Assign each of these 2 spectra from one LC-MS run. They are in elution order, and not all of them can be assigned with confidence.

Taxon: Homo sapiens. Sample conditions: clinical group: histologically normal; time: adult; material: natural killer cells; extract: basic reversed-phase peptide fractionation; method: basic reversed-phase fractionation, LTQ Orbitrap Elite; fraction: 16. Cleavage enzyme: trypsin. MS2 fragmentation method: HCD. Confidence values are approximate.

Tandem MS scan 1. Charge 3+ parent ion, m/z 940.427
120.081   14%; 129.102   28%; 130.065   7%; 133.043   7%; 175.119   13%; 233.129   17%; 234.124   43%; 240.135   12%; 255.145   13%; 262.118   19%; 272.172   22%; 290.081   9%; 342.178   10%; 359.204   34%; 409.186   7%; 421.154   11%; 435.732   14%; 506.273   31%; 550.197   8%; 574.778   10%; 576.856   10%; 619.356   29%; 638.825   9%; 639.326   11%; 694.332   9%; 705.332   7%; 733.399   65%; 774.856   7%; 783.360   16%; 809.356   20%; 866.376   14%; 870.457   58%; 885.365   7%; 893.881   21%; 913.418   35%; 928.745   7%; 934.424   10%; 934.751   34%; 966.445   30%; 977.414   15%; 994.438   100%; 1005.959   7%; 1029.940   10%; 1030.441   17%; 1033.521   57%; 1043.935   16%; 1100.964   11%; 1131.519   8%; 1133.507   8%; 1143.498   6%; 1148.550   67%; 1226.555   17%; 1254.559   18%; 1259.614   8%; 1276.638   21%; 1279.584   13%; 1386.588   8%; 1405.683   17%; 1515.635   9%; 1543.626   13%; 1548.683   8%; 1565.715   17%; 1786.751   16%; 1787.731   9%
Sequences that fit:
1. NFFERDGQPYC[+57.0215]EKDYHNLFSPR (0.99)
Explained peaks: immonium F (120.081); immonium C(cam) (133.043); y(1) (175.119); a(2) (234.124); y(2)-17 (255.145); b(2) (262.118); y(2) (272.172); C[+57.0215]E internal (290.081); y(3)-17 (342.178); y(3) (359.204); b(3) (409.186); PYC[+57.0215] internal (421.154); y(7)^2 (435.732); y(4) (506.273); PYC[+57.0215]E internal (550.197); y(9)^2 (574.778); y(5) (619.356); y(10)^2 (638.825); y(10)^2 isotope (639.326); b(5) (694.332); y(6) (733.399); y(12)-17^2 (774.856); y(12)^2 (783.360); b(6) (809.356); b(7) (866.376); y(7) (870.457); b(14)-17^2 (885.365); b(14)^2 (893.881); y(14)^2 (913.418); precursor-18^3 (934.424); precursor-17^3 (934.751); a(8) (966.445); b(8)-17 (977.414); b(8) (994.438); y(16)^2 (1005.959); y(8) (1033.521); b(16)^2 (1043.935); b(17)^2 (1100.964); y(9)-17 (1131.519); y(9) (1148.550); a(10) (1226.555); b(10) (1254.559); y(10)-17 (1259.614); y(10) (1276.638); y(20)^2 (1279.584); y(11) (1405.683); a(12) (1515.635); b(12) (1543.626); y(12)-17 (1548.683); y(12) (1565.715); b(14) (1786.751)

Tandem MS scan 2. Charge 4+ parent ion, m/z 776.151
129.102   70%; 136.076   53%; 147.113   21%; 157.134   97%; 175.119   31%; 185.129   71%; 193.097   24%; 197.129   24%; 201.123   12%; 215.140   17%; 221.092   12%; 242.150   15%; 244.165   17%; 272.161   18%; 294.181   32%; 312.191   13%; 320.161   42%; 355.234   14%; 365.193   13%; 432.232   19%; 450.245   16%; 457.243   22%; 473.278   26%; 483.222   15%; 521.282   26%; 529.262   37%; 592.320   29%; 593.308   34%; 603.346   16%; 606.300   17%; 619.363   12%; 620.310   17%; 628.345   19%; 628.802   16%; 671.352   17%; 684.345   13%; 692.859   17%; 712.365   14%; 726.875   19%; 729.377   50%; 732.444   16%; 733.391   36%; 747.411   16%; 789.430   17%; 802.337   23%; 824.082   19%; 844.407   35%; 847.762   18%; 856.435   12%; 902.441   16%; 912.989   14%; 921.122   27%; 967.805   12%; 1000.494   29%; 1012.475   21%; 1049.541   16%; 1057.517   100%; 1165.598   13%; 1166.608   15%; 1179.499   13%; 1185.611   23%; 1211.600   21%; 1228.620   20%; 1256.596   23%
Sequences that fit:
1. [+43.0058]-ALLGYADNQC[+57.0215]KLELQGVKGGVDHAAAFGR (0.80)
2. ALLGYADNQC[+57.0215]K[+43.0058]LELQGVKGGVDHAAAFGR (0.20)
Localization is not certain.
Explained peaks (top candidate): immonium Y (136.076); y(1) (175.119); y(7)^2 (365.193); y(4)-18 (432.232); y(4) (450.245); y(5) (521.282); y(11)^2 (529.262); y(6) (592.320); y(12)^2 (593.308); y(14)^2 (671.352); y(15)-17^2 (726.875); y(7) (729.377); y(23)^3 (824.082); y(8) (844.407); y(24)^3 (847.762); y(18)^2 (912.989); y(26)^3 (921.122); y(10) (1000.494); y(11) (1057.517); y(12) (1185.611)